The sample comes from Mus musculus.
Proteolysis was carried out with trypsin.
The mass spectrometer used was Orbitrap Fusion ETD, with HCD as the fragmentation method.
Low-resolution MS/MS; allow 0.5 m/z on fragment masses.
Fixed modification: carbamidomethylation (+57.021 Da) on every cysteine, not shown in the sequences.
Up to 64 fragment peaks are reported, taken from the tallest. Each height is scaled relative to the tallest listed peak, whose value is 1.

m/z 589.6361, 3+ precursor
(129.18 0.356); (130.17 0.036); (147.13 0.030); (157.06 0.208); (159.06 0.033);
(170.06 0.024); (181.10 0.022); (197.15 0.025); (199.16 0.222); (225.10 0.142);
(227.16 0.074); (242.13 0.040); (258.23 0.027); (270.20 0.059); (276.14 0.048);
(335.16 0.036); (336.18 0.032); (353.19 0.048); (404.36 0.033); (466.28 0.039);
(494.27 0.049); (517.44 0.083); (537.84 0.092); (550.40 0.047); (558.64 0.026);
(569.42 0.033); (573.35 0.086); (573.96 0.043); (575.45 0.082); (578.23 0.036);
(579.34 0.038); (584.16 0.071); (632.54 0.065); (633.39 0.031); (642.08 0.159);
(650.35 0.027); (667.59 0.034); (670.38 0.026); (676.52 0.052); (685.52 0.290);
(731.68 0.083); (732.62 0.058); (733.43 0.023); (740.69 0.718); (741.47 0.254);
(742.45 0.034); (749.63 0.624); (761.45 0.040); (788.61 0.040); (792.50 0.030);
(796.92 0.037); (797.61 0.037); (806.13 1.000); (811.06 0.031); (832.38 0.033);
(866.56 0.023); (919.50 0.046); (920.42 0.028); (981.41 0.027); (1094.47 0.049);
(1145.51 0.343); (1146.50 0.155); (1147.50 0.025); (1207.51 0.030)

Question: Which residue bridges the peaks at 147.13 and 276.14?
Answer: Spacing 129.01 -> glutamate (E), residue mass 129.04.

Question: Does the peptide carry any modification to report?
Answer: Yes, it is modified: carbamylation on the N-terminus.

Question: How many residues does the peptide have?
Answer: Residue count: 15.

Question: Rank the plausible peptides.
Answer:
1. (carb)-LIQSHPESAEDLKEK, fairly high

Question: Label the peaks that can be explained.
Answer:
a1 or y1-H2O	129.18
y1	147.13
b1	157.06
a2	242.13
y2-H2O	258.23
b2	270.20
y2	276.14
y3	404.36
y4	517.44
y14+++	537.84
y10++	573.35
y11++	642.08
y12++	685.52
y13++	749.63
y6	761.45
y14++	806.13
b14++	811.06
y7	832.38
y8	919.50
y8 iso1	920.42
y10	1145.51
y10 iso1	1146.50

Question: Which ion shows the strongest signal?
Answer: m/z 806.13: y14++, the last 14 residues (IQSHPESAEDLKEK), charge 2+.

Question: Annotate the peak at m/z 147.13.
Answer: That's y1 at m/z 147.13, in other words the last residue (K), charge 1+.

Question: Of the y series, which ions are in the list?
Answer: y1, y2, y3, y4, y6, y7, y8, y10, y11, y12, y13 and y14.